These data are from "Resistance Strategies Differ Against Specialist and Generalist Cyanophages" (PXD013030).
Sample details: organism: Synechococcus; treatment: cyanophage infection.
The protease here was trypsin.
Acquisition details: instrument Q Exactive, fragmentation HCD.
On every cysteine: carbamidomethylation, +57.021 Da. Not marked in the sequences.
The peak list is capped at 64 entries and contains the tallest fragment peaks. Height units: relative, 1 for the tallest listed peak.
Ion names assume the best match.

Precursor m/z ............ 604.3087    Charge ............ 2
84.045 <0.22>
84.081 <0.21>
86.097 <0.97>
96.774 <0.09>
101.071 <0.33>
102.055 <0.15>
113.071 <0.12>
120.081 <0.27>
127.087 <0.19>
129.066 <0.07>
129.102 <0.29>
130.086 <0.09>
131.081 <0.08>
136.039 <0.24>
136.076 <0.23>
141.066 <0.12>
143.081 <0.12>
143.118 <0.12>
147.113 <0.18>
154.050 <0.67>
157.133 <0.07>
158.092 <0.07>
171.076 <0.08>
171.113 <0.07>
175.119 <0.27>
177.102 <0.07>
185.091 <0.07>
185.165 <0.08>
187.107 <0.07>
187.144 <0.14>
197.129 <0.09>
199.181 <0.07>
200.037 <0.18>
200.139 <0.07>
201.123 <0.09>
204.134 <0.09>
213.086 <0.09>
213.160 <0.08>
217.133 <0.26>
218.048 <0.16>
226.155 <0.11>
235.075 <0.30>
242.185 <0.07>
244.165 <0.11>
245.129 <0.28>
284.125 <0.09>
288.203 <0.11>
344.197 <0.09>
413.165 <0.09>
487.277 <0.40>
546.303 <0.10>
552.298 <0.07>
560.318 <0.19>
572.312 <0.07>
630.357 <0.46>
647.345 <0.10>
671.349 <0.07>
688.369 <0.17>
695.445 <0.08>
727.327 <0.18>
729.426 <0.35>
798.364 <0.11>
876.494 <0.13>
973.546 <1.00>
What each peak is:
  84.045 imm(E-H2O)
  86.097 imm(L/I)
  102.055 imm(E)
  120.081 imm(F)
  158.092 y1-NH3
  171.076 b2-CH4SO
  175.119 y1
  235.075 b2
  344.197 int PFV
  487.277 y9++
  572.312 precursor-CH4SO++
  630.357 y6
  729.426 y7
  876.494 y8
  973.546 y9
Best hit: SM(ox)PFVGEVLGR [99%]
Molecular formula: C53H86N14O16S; Calculated monoisotopic mass: 1206.6067 Da; Error: -3.2 ppm; Intensity explained: 41%; Precursor neutral mass: 1206.603 Da; Termini: one end was not made by the enzyme; Residues whose order the peaks leave open: S1-M2, G6-G10